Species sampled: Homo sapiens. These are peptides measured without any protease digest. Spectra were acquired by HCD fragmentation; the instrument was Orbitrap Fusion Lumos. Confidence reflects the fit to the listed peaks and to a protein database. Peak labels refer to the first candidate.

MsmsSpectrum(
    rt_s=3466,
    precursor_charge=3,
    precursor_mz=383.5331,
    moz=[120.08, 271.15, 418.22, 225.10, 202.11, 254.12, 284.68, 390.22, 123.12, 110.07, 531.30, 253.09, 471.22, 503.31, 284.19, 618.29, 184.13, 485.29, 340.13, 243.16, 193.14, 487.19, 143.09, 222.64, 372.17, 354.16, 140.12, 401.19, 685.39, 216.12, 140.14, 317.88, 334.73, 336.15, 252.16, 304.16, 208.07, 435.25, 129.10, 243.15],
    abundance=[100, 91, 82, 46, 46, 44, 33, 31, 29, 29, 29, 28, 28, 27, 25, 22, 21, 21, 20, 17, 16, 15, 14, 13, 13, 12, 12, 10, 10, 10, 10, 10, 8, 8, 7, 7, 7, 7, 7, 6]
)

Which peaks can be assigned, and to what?
ion	m/z
y4	471.22
y5 +F	618.29
b2 +NR	271.15
b3 +F	418.22
b4 +I	531.30
b2-NH3	254.12
b3-NH3	401.19
a2	243.16
a3	390.22
a4	503.31
int SH	225.10
int HD	253.09
int SHD	340.13
int FSH-H2O	354.16
int FSH	372.17
int FSHD	487.19
imm(H)	110.07
imm(F)	120.08

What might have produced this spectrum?
NRFIFSHDL (99%)